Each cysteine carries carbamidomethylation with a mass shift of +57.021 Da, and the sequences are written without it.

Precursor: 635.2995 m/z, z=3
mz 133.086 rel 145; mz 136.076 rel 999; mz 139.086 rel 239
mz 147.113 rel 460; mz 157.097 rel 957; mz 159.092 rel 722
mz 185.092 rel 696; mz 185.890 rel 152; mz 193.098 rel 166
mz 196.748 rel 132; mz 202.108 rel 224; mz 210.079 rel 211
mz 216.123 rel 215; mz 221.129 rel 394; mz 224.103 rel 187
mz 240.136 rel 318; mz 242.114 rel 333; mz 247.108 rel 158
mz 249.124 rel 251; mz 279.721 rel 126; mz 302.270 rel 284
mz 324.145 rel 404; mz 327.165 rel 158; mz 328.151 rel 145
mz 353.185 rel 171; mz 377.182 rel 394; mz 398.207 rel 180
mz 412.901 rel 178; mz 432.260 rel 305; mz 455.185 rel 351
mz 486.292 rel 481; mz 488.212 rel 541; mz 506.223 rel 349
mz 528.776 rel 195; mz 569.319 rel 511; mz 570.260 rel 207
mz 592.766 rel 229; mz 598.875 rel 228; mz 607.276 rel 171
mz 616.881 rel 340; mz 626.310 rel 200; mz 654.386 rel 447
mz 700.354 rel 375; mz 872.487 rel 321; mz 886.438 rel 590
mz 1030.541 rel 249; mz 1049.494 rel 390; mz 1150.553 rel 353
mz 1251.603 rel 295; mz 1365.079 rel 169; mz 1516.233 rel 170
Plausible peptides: {"[Delta:H(2)C(2)]-ASGYTFTTYWMHWVK": "85%"}
Theoretical neutral mass: 1902.8763 Da
Precursor mass error: +0.2 ppm
Matched intensity: 59%
Measured neutral mass: 1902.877 Da
Stretches of unproven order: A1-S2, Y4-T5, W13-V14
Matched peaks:
  136.076 immonium Y
  157.097 a2
  159.092 immonium W
  185.092 b2
  886.438 y6
  488.212 b5-H2O
  569.319 y4
  147.113 y1
  324.145 int HW
  221.129 int TF-CO
  1049.494 y7
  700.354 y5
  1150.553 y8
  455.185 int WMH
  506.223 b5
  242.114 b3
  432.260 y3
  1251.603 y9
  249.124 int TF
  626.310 y9^2
  224.103 b3-H2O

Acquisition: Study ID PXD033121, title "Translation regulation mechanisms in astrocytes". Sample species: Mus musculus. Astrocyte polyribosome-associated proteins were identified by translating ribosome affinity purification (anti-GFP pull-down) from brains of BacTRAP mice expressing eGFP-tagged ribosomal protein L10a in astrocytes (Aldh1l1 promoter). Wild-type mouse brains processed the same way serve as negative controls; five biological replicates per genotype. Enzyme: trypsin. The mass spectrometer used was Q Exactive HF, with HCD as the fragmentation method.